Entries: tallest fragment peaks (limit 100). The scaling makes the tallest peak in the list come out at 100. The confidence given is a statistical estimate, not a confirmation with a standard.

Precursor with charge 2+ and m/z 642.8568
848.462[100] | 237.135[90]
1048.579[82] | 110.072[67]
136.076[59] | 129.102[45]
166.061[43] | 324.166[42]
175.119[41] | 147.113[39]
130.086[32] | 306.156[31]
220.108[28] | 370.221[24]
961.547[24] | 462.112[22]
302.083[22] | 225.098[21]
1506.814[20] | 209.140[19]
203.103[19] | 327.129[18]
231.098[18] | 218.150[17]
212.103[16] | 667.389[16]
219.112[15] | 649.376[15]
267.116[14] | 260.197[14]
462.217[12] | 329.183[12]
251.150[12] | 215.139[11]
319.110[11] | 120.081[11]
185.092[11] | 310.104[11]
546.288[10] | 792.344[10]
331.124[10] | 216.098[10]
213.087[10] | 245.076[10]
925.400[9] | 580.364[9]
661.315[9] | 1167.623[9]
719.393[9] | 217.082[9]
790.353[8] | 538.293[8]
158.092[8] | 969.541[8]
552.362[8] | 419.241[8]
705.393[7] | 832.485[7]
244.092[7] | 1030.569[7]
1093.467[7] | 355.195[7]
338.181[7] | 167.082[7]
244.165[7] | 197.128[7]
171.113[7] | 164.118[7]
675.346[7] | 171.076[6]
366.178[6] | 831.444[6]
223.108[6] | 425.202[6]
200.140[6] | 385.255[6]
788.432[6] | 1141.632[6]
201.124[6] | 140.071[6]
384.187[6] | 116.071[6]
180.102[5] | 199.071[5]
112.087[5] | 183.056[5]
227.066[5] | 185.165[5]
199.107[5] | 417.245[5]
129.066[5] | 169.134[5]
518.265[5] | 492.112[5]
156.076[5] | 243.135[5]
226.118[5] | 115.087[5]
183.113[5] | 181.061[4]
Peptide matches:
1. VHSLPSGLYVGR [probable]
Elemental formula: C58H93N17O16
Theoretical neutral mass: 1283.6986 Da
Mass error: +0.3 ppm
Cleavages seen: 4 of 11
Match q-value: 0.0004
Precursor neutral mass: 1283.699 Da
Order not fixed by the main ion series: V1-H2, P5-G11
What each peak is: imm(H) at 110.072; imm(R-NH3) at 112.087; imm(Y) at 136.076; y_1-NH3 at 158.092; y_1 at 175.119; a_2 at 209.140; b_2 at 237.135; b_3-H2O at 306.156; b_3 at 324.166; int. HSL at 338.181; int. LPSG at 355.195; b_4-H2O at 419.241; int. PSGLY at 518.265; y_8-NH3 at 831.444; y_8 at 848.462; y_9 at 961.547; y_10-H2O at 1030.569; y_10 at 1048.579; y_11-H2O at 1167.623

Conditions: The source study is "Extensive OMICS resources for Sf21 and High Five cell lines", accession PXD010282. Organisms in this study: Spodoptera frugiperda and Trichoplusia ni. Sample details: strain: Sf21; material: cells; extract: tryptic peptides, high pH reversed-phase prefractionated; method: MaxQuant Andromeda peak list, HCD FTMS. For digestion, trypsin was used. These are deconvoluted peaks, so an ion of higher charge, the precursor included, can appear at its 1+ m/z.